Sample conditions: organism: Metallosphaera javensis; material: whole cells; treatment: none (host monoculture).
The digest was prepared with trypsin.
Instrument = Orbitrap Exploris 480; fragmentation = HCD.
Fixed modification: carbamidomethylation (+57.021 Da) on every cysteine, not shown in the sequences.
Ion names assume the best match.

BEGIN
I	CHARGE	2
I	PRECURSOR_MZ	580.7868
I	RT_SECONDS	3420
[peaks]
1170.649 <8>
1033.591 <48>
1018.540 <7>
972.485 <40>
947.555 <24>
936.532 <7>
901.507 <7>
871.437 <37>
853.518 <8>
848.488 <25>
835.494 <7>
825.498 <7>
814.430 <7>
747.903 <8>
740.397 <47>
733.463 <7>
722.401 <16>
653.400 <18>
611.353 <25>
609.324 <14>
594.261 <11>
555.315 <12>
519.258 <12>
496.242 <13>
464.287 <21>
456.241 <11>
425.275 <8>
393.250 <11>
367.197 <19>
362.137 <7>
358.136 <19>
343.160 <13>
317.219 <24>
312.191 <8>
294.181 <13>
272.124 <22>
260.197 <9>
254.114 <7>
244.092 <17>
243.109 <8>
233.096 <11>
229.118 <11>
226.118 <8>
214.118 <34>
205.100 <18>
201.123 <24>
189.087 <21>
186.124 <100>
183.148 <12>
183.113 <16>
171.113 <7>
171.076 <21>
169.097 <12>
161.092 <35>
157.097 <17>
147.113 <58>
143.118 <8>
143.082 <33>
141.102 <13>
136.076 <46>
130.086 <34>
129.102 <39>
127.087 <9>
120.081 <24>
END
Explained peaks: {"147.113": "y1 +K", "260.197": "y2 +L", "317.219": "y3 +G", "464.287": "y4 +F", "611.353": "y5 +F", "740.397": "y6 +E", "871.437": "y7 +M", "972.485": "y8 +T", "189.087": "b2 +ST", "129.102": "y1-18", "130.086": "y1-17", "171.076": "b2-18", "272.124": "b3-18", "161.092": "a2", "362.137": "int TME", "120.081": "Imm-F"}
Shortlist:
#1 STTMEFFGLK - near certain
Calculated monoisotopic mass: 1159.5583 Da | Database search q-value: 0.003 | Cleavage: one end was not made by the enzyme